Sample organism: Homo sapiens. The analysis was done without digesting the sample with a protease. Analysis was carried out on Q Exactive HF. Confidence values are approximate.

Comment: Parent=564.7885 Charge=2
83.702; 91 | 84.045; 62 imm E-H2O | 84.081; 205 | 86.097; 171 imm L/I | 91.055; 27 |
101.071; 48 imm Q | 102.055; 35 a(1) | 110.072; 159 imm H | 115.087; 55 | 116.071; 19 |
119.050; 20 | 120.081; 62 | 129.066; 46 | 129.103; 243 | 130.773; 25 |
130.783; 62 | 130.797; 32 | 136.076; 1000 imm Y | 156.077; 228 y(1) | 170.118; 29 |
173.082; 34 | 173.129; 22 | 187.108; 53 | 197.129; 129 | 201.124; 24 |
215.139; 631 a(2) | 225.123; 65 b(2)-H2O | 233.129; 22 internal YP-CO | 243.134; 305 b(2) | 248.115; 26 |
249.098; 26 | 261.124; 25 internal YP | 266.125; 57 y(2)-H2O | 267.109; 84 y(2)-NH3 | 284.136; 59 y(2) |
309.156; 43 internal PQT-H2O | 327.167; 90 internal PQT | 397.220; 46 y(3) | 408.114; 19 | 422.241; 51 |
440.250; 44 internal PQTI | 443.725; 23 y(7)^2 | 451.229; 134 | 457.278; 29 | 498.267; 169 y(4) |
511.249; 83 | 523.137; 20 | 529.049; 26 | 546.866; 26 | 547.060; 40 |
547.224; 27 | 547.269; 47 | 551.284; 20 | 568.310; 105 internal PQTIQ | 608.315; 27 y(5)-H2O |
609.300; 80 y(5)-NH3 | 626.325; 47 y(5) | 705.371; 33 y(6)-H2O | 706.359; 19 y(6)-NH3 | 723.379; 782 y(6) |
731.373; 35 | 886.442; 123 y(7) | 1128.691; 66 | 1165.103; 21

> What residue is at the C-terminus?
That is histidine (H).

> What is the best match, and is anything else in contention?
EIYPQTIQH
P(correct): 99%
Competing matches: none in contention

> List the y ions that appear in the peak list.
y1, y2, y3, y4, y5, y6 and y7.

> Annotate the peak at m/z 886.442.
m/z 886.442, ion y(7), the last 7 residues (YPQTIQH), charge 1+.